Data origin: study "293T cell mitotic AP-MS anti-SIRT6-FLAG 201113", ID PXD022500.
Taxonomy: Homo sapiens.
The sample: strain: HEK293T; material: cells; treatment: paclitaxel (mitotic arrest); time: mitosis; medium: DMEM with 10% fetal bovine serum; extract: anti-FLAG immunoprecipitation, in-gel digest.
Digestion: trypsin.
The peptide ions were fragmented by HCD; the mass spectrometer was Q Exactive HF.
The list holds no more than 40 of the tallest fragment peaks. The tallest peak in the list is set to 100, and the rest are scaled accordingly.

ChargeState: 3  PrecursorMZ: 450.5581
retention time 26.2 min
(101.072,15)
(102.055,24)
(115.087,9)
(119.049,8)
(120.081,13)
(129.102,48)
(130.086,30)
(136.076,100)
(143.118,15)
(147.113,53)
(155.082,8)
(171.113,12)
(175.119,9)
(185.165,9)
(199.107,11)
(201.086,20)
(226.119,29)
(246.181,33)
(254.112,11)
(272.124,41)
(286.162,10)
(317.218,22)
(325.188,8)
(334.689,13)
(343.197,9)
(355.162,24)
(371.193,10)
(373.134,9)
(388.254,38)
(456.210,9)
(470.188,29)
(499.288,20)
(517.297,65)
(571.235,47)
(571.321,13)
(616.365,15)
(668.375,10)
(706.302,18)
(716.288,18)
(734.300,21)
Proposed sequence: TPQEDYVEAAVK
Confidence in the match: very high, 99%
Theoretical neutral mass: 1348.6511 Da
Bonds covered: 9 of 11
Source protein: Pre-mRNA-splicing factor ATP-dependent RNA helicase PRP16 (DHX38, Q92620)
Taxon: Homo sapiens
Precursor neutral mass: 1348.652 Da
Assignments:
- 136.076: immonium Y
- 517.297: y5
- 147.113: y1
- 129.102: y1-H2O
- 571.235: b5
- 272.124: internal EAA
- 388.254: y4
- 246.181: y2
- 130.086: y1-NH3
- 226.119: internal PQ
- 470.188: internal PQED
- 102.055: immonium E
- 355.162: internal PQE
- 317.218: y3
- 734.300: b6
- 201.086: internal EA
- 499.288: y5-H2O
- 716.288: b6-H2O
- 706.302: a6
- 101.072: immonium Q
- 616.365: y6
- 171.113: a2
- 254.112: internal EAA-H2O
- 199.107: b2
- 371.193: internal VEAA
- 373.134: internal QED
- 456.210: b4